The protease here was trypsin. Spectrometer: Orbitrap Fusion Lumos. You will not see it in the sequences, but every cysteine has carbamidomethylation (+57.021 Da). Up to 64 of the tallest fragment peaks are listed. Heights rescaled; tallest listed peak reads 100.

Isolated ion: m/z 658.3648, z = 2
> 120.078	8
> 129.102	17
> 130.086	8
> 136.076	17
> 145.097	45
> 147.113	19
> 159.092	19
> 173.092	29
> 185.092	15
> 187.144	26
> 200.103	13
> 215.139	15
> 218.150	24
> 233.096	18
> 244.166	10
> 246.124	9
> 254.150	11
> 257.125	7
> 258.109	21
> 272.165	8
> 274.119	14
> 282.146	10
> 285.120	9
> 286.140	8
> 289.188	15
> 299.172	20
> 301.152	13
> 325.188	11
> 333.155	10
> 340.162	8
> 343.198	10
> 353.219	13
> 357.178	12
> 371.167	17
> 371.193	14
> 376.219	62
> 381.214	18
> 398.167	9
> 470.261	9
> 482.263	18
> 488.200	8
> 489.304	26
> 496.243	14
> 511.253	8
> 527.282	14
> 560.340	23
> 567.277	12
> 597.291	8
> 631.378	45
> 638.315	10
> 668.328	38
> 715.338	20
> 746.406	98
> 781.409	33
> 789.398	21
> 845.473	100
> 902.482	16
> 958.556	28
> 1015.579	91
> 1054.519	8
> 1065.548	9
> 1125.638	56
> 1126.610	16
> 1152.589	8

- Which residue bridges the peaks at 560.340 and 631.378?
  For a gap of 71.038, the match is alanine (A), with residue mass 71.037.

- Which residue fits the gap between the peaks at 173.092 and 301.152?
  The step is 128.060; glutamine (Q) has residue mass 128.059 and matches it.

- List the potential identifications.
  TAQGLVDAAISAAK
Confidence: 99%

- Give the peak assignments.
  147.113 (y1+ +K), 218.150 (y2+ +A), 289.188 (y3+ +A), 376.219 (y4+ +S), 489.304 (y5+ +I), 560.340 (y6+ +A), 631.378 (y7+ +A), 746.406 (y8+ +D), 845.473 (y9+ +V), 958.556 (y10+ +L), 1015.579 (y11+ +G), 173.092 (b2+ +TA), 301.152 (b3+ +Q), 129.102 (y1-H2O+), 130.086 (y1-NH3+), 1125.638 (y12-H2O+), 1126.610 (y12-NH3+), 340.162 (b4-H2O+), 668.328 (b7-NH3+), 1152.589 (b13-NH3+), 145.097 (a2+), 200.103 (internal AQ), 257.125 (internal AQG), 258.109 (internal DAA), 286.140 (internal VDA), 299.172 (internal QGL), 343.198 (internal AAIS), 357.178 (internal VDAA), 371.193 (internal DAAI)
Likely co-fragmented peptide: EMSWIADTYAK, 2+, precursor 657.81. Ions: 381.214 (y3+), 482.263 (y4+), 597.291 (y5+), 781.409 (y7+), 1054.519 (y9+)